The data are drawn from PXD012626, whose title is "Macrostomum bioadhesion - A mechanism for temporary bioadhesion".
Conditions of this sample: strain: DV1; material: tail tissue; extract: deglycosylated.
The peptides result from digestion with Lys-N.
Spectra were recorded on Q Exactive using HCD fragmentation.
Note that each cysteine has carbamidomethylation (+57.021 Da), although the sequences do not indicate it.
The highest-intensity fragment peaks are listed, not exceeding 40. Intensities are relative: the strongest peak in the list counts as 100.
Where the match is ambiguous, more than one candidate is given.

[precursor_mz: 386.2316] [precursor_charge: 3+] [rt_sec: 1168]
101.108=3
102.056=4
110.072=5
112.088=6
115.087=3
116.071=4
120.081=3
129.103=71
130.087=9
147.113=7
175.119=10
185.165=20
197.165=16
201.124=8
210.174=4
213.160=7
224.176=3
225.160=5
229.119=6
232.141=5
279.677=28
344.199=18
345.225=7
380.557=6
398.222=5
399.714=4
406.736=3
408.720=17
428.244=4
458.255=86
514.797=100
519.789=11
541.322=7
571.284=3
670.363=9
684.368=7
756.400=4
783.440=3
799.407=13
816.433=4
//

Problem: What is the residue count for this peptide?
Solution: Number of residues: 10.

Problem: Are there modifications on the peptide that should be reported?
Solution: No modifications to list.

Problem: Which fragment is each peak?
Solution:
101.108 a1
102.056 imm E
112.088 imm R-NH3
175.119 y1
185.165 int(LV-CO)
201.124 int(VE-CO)
213.160 int(LV)
224.176 b2-H2O
225.160 b2-NH3
229.119 int(VE)
232.141 y2
279.677 y5 2+
344.199 y6 2+
345.225 y3
380.557 parent-NH3 3+
398.222 b7-NH3 2+
399.714 y7-H2O 2+
406.736 b7 2+
408.720 y7 2+
458.255 y8 2+
514.797 y9 2+
541.322 y5-NH3
670.363 y6-NH3
799.407 y7-NH3
816.433 y7

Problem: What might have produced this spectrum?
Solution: {"KLVEEGRLGR": 0.99}

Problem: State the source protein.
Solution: 3-hydroxyacyl-CoA dehydrogenase (BOX15_Mlig028036g2, A0A267GF02), residues 292 to 301; number of other genes with the same peptide: 6.

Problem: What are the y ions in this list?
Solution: y1, y2, y3, y5, y6, y7, y8 and y9.

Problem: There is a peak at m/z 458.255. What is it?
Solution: m/z 458.255 is due to y8 2+, that is, the last 8 residues (VEEGRLGR), charge 2+.

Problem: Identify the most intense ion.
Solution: It is y9 2+ at m/z 514.797: the last 9 residues (LVEEGRLGR), charge 2+.